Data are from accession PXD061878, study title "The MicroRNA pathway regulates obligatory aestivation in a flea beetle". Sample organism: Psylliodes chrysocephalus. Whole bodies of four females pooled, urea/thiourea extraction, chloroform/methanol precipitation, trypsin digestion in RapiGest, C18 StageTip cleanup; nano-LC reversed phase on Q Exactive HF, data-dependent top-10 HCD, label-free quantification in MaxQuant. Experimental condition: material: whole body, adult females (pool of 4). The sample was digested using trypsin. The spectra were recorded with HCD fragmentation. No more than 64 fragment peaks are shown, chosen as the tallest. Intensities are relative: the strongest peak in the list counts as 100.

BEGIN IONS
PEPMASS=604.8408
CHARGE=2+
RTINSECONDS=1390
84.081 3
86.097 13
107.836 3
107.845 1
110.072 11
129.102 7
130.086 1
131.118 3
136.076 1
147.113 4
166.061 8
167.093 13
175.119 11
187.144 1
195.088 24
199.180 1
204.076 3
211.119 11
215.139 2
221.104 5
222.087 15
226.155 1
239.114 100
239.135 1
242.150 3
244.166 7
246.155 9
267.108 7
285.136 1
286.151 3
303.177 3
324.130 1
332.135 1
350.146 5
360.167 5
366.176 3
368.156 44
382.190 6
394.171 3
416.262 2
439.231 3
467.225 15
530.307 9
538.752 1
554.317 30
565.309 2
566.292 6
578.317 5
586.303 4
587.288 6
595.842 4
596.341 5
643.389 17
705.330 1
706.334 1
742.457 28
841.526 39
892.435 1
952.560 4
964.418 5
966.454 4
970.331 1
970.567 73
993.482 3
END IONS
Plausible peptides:
1. THEVVLNLQR 99%
PTMs: none; Molecular formula: C52H89N17O16; Theoretical neutral mass: 1207.6673 Da; Intensity explained: 74%; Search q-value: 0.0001; Protein match: PDZ domain-containing protein (PSYICH_LOCUS9258, A0A9P0GFR4); Measured neutral mass: 1207.667 Da; Stretches of unproven order: none
Labelled peaks:
ion	m/z
L/I immonium	86.097
H immonium	110.072
y1	175.119
a2	211.119
b2-H2O	221.104
b2	239.114
int(LQ)	242.150
int(HE)	267.108
y2-NH3	286.151
y2	303.177
b3-H2O	350.146
int(HEV)	366.176
b3	368.156
y3	416.262
a4	439.231
b4	467.225
y4	530.307
y9²⁺	554.317
b5	566.292
p-H2O²⁺	595.842
p-H2O²⁺ 13C	596.341
y5	643.389
y6	742.457
y7	841.526
y8-H2O	952.560
y8	970.567